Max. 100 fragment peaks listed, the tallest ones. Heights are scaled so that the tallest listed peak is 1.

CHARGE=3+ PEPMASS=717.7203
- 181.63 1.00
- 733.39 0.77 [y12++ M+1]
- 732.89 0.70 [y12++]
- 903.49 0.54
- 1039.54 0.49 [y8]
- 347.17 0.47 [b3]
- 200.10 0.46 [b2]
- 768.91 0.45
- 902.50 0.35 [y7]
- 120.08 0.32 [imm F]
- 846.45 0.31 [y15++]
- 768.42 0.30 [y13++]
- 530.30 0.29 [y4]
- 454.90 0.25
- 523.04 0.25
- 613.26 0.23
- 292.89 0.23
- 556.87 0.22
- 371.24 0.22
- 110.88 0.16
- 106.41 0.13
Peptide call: QAFLGVAPTNLHQMLVQQR
Est. probability: 0.90
Could also be: n/a
PTMs: none; Mass error: -1.3 ppm; Backbone bonds with an ion: 8 of 18; Precursor neutral mass: 2150.139 Da; Residues whose order the peaks leave open: Q1-A2, G5-V6, P8-L11, Q13-L15, V16-R19

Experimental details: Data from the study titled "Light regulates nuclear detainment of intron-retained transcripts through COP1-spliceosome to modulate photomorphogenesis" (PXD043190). The material is from Arabidopsis thaliana. Sample conditions: genotype: DCS3 overexpression (HA tag); treatment: immunoprecipitation bait DCS3 (HA tag). The protease used was trypsin. Fragment spectra were generated by HCD and measured on Orbitrap Fusion.